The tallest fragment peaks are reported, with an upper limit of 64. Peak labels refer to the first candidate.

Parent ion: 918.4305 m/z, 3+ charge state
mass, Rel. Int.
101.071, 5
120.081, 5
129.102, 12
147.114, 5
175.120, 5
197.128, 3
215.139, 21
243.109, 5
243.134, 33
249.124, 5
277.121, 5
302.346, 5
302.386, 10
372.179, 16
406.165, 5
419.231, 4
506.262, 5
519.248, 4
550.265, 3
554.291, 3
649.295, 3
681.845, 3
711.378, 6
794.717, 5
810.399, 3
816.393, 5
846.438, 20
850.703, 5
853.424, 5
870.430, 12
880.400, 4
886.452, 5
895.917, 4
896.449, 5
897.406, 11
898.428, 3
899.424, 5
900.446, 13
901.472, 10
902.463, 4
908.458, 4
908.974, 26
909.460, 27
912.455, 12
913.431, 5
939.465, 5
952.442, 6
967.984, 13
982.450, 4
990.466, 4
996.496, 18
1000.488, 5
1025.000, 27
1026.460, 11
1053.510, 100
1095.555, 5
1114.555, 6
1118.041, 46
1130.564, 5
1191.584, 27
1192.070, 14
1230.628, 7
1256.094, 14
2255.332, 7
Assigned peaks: y1 175.120; y9++ 554.291; y12++ 711.378; y15++ 846.438; y17++ 939.465; y18++ 967.984; y19++ 996.496; y20++ 1025.000; y21++ 1053.510; y22++ 1118.041; y23++ 1191.584; y23+++ 794.717; y24++ 1256.094; b2 243.134; b3 372.179; b4 519.248; y16-NH3++ 902.463; a2 215.139; internal EF-CO 249.124; internal EF 277.121; internal EEF 406.165; imm. Q 101.071; imm. F 120.081
Potential peptides:
1. LEEFEGGGGGEGNVSQVGRVWPSSYR (prob. 90%)
Mods: none
Calculated mass: 2752.2841 Da
Mass error: -5.2 ppm
Bonds covered: 12 of 25
Source protein: Dual specificity testis-specific protein kinase 2 (TESK2, Q96S53)
Residues: 19-44
Species: Homo sapiens
Stretches of unproven order: L1-E2, G10-E11, G12-V14, S15-V17, G18-Y25

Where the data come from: Biological source: Homo sapiens. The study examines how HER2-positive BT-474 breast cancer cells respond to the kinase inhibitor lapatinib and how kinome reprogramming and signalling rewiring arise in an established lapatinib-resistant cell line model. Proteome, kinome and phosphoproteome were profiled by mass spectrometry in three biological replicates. Sample details: material: cultured breast cancer cells; fraction: 01. The digesting enzyme was trypsin. The experiment used HCD for fragmentation.